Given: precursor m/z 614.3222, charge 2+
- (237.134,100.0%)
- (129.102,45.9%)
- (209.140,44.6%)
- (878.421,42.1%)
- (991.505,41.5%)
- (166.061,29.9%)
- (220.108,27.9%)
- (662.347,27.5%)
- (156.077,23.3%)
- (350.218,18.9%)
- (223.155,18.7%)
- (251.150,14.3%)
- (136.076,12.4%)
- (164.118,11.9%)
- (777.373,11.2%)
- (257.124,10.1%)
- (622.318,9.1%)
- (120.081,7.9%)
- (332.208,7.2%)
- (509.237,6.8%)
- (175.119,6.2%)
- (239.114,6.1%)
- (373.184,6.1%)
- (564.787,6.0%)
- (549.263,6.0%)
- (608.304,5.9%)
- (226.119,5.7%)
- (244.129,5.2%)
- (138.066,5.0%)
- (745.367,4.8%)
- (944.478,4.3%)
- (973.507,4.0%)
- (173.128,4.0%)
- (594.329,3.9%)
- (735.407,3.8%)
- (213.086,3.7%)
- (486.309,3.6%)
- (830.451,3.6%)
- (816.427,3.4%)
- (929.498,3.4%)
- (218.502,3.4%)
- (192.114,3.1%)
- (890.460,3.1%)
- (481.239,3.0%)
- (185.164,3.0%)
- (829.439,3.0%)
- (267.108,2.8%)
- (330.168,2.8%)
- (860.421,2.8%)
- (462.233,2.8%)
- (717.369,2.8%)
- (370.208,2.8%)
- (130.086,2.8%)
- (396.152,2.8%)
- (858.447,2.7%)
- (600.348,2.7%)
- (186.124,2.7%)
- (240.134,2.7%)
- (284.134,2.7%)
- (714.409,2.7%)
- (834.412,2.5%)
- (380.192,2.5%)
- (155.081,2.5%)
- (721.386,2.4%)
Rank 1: unknown
Measured neutral mass: 1226.630 Da

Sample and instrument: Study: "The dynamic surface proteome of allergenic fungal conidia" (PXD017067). The sample: organism: Alternaria alternata; material: resting conidia. The peptides come from proteins digested with trypsin. Which instrument? Q Exactive.